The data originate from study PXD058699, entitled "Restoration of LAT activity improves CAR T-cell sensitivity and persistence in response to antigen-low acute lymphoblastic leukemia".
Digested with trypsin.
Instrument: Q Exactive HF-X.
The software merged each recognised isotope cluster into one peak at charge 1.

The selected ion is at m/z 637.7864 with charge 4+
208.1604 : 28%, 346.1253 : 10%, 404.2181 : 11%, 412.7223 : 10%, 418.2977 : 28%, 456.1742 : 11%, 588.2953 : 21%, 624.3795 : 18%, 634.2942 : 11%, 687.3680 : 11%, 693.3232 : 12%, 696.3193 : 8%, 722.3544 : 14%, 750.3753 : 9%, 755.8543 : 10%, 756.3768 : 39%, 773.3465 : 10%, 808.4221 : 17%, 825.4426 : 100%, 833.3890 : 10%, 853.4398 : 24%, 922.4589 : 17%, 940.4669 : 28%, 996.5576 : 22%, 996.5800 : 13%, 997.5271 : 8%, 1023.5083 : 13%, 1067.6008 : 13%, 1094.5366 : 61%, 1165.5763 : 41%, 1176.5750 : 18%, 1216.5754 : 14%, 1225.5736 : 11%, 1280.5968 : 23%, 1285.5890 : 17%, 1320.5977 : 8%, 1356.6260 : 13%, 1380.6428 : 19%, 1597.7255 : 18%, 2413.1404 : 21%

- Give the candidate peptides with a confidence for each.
  1) K[Label:2H(4)]PGDGEVS[Phospho]PSTEDAPFQHS[Phospho]PLGK[Label:2H(4)], 99%

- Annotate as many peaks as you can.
  y(2) 208.1604, internal TED 346.1253, y(4) 418.2977, internal PGDGE 456.1742, b(6) 588.2953, y(6)-H3PO4 624.3795, b(7) 687.3680, y(12)-H2O++ 696.3193, y(6) 722.3544, y(14)-H3PO4++ 750.3753, y(13)++ 755.8543, y(7)-NH3 833.3890, b(9)-H3PO4 853.4398, b(10)-H3PO4 940.4669, y(9)-H3PO4 996.5576, y(10)-H3PO4 1067.6008, y(9) 1094.5366, y(10) 1165.5763, y(11) 1280.5968, b(13)-H3PO4 1285.5890, b(14)-H3PO4 1356.6260, y(14) 1597.7255

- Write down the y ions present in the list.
  y2, y4, y6, y9, y10, y11, y13 and y14.

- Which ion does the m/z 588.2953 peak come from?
  m/z 588.2953 is due to b(6), that is, the first 6 residues (KPGDGE), charge 1+.